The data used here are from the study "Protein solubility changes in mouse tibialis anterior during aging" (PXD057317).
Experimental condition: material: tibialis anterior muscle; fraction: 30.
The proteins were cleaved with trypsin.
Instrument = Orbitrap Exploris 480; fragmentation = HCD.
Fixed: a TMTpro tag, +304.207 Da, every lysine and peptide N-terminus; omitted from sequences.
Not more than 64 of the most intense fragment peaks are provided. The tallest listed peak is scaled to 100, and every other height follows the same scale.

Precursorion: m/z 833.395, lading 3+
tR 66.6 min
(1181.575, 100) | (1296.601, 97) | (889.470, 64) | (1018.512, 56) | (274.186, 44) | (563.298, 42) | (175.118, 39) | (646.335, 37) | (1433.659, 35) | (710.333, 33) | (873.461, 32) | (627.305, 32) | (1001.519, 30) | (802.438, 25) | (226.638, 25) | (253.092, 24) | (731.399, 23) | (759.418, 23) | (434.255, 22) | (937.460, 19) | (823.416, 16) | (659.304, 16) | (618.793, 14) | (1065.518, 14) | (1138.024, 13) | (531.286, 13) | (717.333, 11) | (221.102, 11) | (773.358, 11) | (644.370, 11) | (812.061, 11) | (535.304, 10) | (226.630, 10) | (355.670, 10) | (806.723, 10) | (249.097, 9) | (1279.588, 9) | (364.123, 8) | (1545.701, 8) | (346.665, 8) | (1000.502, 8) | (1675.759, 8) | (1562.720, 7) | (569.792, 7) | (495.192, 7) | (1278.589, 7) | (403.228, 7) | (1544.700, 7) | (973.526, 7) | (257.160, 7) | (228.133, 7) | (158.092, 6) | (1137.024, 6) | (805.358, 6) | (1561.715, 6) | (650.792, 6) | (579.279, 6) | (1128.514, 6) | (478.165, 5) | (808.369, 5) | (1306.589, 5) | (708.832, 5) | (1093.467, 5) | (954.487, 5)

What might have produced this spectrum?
{"EEM[Oxidation]LNQHDYESASLQEVR": 0.99}

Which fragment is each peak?
158.092 -> y1-NH3, 175.118 -> y1, 228.133 -> internal LN, 253.092 -> internal HD, 257.160 -> y2-NH3, 274.186 -> y2, 403.228 -> y3, 434.255 -> b1, 495.192 -> internal NQHD, 531.286 -> y4, 535.304 -> a2, 563.298 -> b2, 644.370 -> y5, 646.335 -> b3-CH4SO, 650.792 -> b8-NH3^2, 659.304 -> b8^2, 710.333 -> b3, 717.333 -> y12^2, 731.399 -> y6, 759.418 -> b4-CH4SO, 802.438 -> y7, 805.358 -> b10^2, 812.061 -> precursor-CH4SO^3, 823.416 -> b4, 873.461 -> b5-CH4SO, 889.470 -> y8, 937.460 -> b5, 1000.502 -> y9-H2O, 1001.519 -> b6-CH4SO, 1018.512 -> y9, 1065.518 -> b6, 1181.575 -> y10, 1278.589 -> y11-H2O, 1279.588 -> y11-H2O M+1, 1296.601 -> y11, 1433.659 -> y12, 1544.700 -> y13-NH3, 1545.701 -> b10-CH4SO, 1561.715 -> y13, 1562.720 -> y13 M+1, 1675.759 -> y14